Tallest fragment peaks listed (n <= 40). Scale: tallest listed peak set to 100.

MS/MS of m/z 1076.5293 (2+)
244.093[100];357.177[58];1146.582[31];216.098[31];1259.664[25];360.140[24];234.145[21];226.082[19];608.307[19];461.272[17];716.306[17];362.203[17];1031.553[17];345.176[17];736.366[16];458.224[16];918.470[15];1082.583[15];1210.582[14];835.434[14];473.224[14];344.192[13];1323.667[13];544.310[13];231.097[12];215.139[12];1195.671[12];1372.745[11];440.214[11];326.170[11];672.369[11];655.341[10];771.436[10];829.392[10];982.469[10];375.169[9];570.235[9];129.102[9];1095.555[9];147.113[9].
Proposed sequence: NEITEELLDLM[Oxidation]VQM[Oxidation]VQSK
Est. probability: 99%
Runners-up: none found
Modified residues: oxidation on M11 and oxidation on M14; Chemical formula: C90H154N22O34S2; Error: +0.1 ppm; Intensity explained: 93%; Backbone bonds with an ion: 15 of 17; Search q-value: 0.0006; Observed mass: 2151.044 Da; Order taken from the database: N1-E2
Fragment matches:
129.102 → y1-18
147.113 → y1
215.139 → internal IT
216.098 → a2
226.082 → b2-18
231.097 → internal TE
234.145 → y2
244.093 → b2
344.192 → y3-18
345.176 → y3-17
357.177 → b3
360.140 → internal TEE
362.203 → y3
375.169 → internal M[Oxidation]VQ
440.214 → b4-18
458.224 → b4
461.272 → y4
473.224 → internal EITE
544.310 → y5-64
570.235 → b5-17
608.307 → y5
672.369 → y6-64
716.306 → b6
736.366 → y6
771.436 → y7-64
829.392 → b7
835.434 → y7
918.470 → y8-64
982.469 → y8
1031.553 → y9-64
1095.555 → y9
1146.582 → y10-64
1210.582 → y10
1259.664 → y11-64
1323.667 → y11
1372.745 → y12-64

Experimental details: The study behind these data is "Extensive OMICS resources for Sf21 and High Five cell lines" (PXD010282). The study's record names Spodoptera frugiperda and Trichoplusia ni. The sample: strain: Sf21; material: cells; extract: tryptic peptides, high pH reversed-phase prefractionated; method: MaxQuant Andromeda peak list, HCD FTMS. The peptides come from proteins digested with trypsin. Charge deconvolution was applied to those fragments whose charge was readable.